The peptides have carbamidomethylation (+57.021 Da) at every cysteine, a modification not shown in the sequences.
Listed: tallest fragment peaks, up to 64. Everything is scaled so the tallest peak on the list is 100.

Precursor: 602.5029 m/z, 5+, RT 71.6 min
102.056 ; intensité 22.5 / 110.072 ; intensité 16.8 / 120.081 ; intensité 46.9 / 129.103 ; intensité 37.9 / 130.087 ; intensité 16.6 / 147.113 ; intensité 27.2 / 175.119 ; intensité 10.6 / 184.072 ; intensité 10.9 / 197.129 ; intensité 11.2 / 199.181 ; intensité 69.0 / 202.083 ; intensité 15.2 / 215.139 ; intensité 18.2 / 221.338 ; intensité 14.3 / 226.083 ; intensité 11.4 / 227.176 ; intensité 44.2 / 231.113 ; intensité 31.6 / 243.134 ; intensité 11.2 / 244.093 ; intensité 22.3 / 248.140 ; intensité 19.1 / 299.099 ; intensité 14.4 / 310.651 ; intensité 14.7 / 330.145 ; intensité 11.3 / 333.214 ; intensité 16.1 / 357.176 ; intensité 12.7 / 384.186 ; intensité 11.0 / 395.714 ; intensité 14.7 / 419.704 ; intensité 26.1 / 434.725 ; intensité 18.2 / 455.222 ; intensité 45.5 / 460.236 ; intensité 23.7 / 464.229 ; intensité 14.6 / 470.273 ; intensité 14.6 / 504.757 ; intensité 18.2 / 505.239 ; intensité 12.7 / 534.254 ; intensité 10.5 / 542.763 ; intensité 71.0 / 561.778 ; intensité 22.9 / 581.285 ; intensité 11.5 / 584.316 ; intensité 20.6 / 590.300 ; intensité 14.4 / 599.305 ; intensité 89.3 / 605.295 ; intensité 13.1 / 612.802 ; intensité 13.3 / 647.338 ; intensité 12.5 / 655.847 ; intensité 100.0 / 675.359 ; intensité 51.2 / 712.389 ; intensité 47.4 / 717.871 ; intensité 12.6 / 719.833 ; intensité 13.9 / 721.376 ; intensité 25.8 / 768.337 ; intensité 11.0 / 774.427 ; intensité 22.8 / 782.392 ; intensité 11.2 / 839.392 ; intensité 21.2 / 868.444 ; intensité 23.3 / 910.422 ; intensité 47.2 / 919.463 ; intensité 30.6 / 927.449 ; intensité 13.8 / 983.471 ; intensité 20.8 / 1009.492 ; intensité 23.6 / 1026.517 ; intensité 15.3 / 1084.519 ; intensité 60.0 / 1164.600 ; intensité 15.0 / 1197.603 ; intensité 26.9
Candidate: QFAGPHFAAVNSNNEIIITDFHNHSVK selected as M+1
Conf.: very likely
Lower-ranked matches: nothing close
Elemental formula: C135H199N39O40; Monoisotopic mass: 3006.4737 Da; Matched intensity: 81%; Cleavages seen: 13 of 26; From protein: Tripartite motif-containing protein 2 (TRIM2, Q9C040); Organism: Homo sapiens
Assigned peaks:
m/z 102.06: imm(E)
m/z 110.07: imm(H)
m/z 120.08: imm(F)
m/z 129.10: y1-H2O
m/z 130.09: y1-NH3
m/z 147.11: y1
m/z 184.07: internal NS-H2O
m/z 197.13: internal IT-H2O
m/z 199.18: internal II-CO
m/z 202.08: internal NS
m/z 215.14: internal IT
m/z 226.08: internal NE-H2O
m/z 227.18: internal II
m/z 243.13: internal EI
m/z 244.09: internal NE
m/z 248.14: a2
m/z 310.65: b6-H2O++
m/z 330.15: b3-NH3
m/z 333.21: y3
m/z 357.18: internal NEI
m/z 384.19: b7-H2O++
m/z 419.70: b8-H2O++
m/z 434.73: y7++
m/z 455.22: b9-H2O++
m/z 464.23: b9++
m/z 470.27: y4
m/z 504.76: b10-H2O++
m/z 534.25: y9-NH3++
m/z 542.76: y9++
m/z 561.78: b11-H2O++
m/z 584.32: y5
m/z 590.30: y10-H2O++
m/z 599.31: y10++
m/z 605.30: b12-H2O++
m/z 647.34: y11-NH3++
m/z 655.85: y11++
m/z 712.39: y12++
m/z 719.83: b14-NH3++
m/z 721.38: y6
m/z 839.39: b8-NH3
m/z 868.44: y7
m/z 910.42: b9-NH3
m/z 927.45: b9
m/z 983.47: y8
m/z 1009.49: b10-NH3
m/z 1026.52: b10
m/z 1084.52: y9
m/z 1197.60: y10

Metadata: The analysed material came from Homo sapiens. Recorded for this sample: material: bladder tissue; method: LC-MS/MS, Q Exactive HF. The proteins had been digested by trypsin. The data were collected using HCD fragmentation.